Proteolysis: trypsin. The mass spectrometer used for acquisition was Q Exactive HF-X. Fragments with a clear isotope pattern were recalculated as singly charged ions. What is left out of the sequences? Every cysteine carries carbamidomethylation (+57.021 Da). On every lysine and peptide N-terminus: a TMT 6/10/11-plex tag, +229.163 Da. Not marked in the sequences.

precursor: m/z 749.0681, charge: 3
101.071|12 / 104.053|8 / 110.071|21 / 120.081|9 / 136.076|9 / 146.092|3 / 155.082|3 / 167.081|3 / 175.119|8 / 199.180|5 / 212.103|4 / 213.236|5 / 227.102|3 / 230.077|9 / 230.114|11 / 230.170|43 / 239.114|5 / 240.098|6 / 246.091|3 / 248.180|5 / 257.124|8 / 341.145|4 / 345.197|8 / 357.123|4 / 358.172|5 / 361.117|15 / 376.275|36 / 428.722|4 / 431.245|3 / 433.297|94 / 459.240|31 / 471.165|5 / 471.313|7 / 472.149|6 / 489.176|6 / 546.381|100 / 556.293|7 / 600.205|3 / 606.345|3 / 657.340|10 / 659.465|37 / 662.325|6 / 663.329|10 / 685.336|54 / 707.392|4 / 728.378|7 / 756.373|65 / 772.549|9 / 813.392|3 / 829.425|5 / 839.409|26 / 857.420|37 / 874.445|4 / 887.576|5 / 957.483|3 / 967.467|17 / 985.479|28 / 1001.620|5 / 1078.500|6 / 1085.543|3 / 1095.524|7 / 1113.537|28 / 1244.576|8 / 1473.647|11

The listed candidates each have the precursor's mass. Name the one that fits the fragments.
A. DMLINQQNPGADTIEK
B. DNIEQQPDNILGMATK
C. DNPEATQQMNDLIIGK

C. Number of matched b and y ions: 2 for A, 5 for B and 17 for C.

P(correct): 0.99
Marked peaks: 376.275 = y1, 433.297 = y2, 546.381 = y3, 659.465 = y4, 772.549 = y5, 887.576 = y6, 1001.620 = y7, 345.197 = b1, 459.240 = b2, 556.293 = b3, 685.336 = b4, 756.373 = b5, 857.420 = b6, 985.479 = b7, 1113.537 = b8, 1244.576 = b9, 1473.647 = b11, 839.409 = b6-H2O, 967.467 = b7-H2O, 1095.524 = b8-H2O, 431.245 = a2, 657.340 = a4, 728.378 = a5, 829.425 = a6, 957.483 = a7, 1085.543 = a8, 212.103 = int(NP), 227.102 = int(PE), 230.077 = int(ND), 230.114 = int(TQ), 246.091 = int(MN), 257.124 = int(QQ), 341.145 = int(NPE), 358.172 = int(TQQ), 361.117 = int(MND), 489.176 = int(QMND), 101.071 = immonium Q, 104.053 = immonium M, 230.170 = whole tag